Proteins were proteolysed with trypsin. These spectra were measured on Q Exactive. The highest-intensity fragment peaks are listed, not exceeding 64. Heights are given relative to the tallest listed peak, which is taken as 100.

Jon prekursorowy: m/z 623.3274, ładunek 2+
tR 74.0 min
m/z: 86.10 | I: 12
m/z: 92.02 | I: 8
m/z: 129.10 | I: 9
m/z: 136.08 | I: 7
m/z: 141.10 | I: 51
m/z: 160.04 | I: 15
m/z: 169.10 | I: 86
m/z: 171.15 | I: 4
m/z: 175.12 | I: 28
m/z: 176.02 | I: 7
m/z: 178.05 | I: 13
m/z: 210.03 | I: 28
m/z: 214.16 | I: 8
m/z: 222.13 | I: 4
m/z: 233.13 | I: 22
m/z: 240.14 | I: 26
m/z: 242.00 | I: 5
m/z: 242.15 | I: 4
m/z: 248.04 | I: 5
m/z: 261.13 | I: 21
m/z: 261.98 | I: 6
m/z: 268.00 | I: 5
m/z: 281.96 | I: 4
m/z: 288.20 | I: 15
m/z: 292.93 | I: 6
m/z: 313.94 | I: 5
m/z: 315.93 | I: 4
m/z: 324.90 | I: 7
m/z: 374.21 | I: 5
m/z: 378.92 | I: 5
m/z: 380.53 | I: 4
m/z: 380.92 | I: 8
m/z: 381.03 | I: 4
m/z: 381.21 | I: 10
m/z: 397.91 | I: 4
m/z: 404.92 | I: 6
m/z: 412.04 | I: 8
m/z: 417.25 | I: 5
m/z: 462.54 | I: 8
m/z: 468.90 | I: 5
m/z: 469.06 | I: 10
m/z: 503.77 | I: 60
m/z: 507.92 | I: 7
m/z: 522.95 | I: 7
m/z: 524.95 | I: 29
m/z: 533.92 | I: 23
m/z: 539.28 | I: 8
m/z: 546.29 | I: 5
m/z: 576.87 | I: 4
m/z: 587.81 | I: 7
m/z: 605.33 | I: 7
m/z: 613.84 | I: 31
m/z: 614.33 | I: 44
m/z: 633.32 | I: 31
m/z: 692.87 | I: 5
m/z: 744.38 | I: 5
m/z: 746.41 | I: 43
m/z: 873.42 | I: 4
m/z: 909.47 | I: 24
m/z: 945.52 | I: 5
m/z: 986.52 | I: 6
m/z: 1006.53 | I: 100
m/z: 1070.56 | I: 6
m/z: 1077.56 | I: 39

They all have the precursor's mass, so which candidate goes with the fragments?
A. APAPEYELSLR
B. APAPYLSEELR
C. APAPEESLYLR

Best fit: B

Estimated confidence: very high, 99%
Marked peaks: {"Imm-L/I": 86.10, "Imm-Y": 136.08, "a2": 141.10, "b2": 169.10, "y1": 175.12, "b3-H2O": 222.13, "internal PY-CO": 233.13, "b3": 240.14, "internal PY": 261.13, "y2": 288.20, "internal PYL": 374.21, "y3": 417.25, "y8++": 503.77, "y9++": 539.28, "y4": 546.29, "y10++": 587.81, "y5": 633.32, "y6": 746.41, "y7": 909.47, "y8": 1006.53, "y9": 1077.56}